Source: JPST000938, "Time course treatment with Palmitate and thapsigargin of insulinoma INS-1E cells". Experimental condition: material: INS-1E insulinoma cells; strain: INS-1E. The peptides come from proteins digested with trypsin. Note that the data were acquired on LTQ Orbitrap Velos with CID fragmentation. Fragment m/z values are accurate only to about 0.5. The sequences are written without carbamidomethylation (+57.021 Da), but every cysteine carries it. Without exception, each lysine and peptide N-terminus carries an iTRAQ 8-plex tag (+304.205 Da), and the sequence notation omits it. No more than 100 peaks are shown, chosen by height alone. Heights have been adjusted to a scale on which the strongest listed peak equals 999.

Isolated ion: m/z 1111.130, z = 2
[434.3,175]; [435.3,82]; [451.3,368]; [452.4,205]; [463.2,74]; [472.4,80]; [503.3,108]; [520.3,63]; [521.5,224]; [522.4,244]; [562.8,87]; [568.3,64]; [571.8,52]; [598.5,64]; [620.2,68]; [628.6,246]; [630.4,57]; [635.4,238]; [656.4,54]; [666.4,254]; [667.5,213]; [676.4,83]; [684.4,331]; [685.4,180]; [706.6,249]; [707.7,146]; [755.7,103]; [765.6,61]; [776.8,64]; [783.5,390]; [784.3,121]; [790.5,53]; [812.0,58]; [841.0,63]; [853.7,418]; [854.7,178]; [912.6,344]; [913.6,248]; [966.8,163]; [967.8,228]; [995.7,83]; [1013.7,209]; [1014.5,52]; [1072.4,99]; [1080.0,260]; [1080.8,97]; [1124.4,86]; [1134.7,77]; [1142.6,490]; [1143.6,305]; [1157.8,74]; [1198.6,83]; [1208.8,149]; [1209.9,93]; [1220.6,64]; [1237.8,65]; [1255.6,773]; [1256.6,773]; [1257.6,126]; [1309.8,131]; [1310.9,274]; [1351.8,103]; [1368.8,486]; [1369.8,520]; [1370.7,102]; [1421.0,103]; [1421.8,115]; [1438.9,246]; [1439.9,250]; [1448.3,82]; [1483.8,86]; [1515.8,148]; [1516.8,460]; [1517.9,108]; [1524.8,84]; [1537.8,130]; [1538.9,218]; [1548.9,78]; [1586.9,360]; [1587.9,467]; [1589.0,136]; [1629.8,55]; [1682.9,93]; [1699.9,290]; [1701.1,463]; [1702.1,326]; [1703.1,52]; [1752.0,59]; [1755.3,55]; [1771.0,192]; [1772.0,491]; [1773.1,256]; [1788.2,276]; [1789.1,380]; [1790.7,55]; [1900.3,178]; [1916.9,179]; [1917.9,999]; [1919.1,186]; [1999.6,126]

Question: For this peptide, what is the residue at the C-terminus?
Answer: Lysine (K).

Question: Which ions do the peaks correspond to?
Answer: 1255.6 is b8 | 1369.8 is b9+i | 1142.6 is b7 | 1368.8 is b9 | 1701.1 is y12 | 853.7 is y5 | 783.5 is b4 | 1789.1 is y13+i | 451.3 is y1 | 1586.9 is b11 | 912.6 is b5 | 684.4 is b3 | 1702.1 is y12+i | 1143.6 is b7+i | 1699.9 is b12 | 1788.2 is y13 | 666.4 is b3-H2O | 1439.9 is y10+i | 706.6 is y4 | 913.6 is b5+i | 1438.9 is y10 | 522.4 is y2 | 635.4 is y3 | 521.5 is b2 | 1013.7 is b6 | 1771.0 is b13 | 685.4 is b3+i | 854.7 is y5+i | 434.3 is b1 | 966.8 is y6 | 1208.8 is y8 | 1515.8 is b10 | 707.7 is y4+i | 1309.8 is y9 | 784.3 is b4+i | 503.3 is b2-H2O | 1209.9 is y8+i | 995.7 is b6-H2O | 1237.8 is b8-H2O | 765.6 is b4-H2O | 656.4 is a3 | 1014.5 is b6+i

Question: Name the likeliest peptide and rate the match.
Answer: ESYVETELIFALAK
Confidence: near certain, 99%

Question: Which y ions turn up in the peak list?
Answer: y1, y2, y3, y4, y5, y6, y8, y9, y10, y12 and y13.

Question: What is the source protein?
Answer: Clathrin heavy chain 1 (Cltc, P11442, Rattus norvegicus), residues 1166 to 1179.